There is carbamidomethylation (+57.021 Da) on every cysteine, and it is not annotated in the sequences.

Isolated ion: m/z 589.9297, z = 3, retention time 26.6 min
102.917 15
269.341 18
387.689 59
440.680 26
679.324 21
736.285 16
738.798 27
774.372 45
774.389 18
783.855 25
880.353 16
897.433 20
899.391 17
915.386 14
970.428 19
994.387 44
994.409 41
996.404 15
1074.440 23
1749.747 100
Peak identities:
- y7++, 387.689
- b9++, 440.680
- y7, 774.372
- b9, 880.353
Interpretation: SGHMGHAMANPTANDTR (60%); alternatively none of these (40%)

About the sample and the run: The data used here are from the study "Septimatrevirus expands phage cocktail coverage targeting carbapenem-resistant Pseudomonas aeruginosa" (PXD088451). Protein digestion was performed with trypsin. Which instrument? timsTOF HT.